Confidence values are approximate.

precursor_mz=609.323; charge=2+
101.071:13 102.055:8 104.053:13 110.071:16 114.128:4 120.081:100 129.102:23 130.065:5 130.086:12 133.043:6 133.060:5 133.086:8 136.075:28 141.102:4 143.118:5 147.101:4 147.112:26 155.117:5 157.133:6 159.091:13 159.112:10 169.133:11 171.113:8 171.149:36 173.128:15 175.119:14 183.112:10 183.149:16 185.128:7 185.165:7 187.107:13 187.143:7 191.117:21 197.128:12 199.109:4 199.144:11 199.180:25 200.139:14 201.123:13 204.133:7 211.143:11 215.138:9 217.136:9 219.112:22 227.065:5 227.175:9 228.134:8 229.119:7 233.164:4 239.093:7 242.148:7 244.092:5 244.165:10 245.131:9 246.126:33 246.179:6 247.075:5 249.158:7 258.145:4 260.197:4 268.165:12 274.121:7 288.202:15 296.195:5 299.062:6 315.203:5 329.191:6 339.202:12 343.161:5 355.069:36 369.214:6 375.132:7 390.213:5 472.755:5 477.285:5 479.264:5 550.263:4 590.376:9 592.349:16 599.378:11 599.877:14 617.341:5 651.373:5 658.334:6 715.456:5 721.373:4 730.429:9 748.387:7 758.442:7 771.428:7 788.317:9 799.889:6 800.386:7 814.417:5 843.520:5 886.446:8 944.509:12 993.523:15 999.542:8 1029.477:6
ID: FALDIDIDAPK [secure, 99%]
Mods: none
Theoretical neutral mass: 1216.6340 Da
Measured neutral mass: 1216.631 Da
Order not shown by the fragments: F1-A2, D6-D8
Peak assignments:
m/z 120.081: F immonium
m/z 147.112: y1
m/z 129.102: y1-H2O
m/z 219.112: b2
m/z 191.117: a2
m/z 130.086: y1-NH3
m/z 244.165: y2
m/z 886.446: y8
m/z 999.542: y9
m/z 771.428: y7
m/z 658.334: y6
m/z 315.203: y3

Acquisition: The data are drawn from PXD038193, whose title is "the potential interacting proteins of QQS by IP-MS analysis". In terms of species, the sample is from Arabidopsis thaliana. Experimental condition: material: anthers; time: flower stage 12-15; genotype: wild type; extract: anti-FLAG immunoprecipitation. The protease used was trypsin. Which instrument and fragmentation? LTQ and HCD.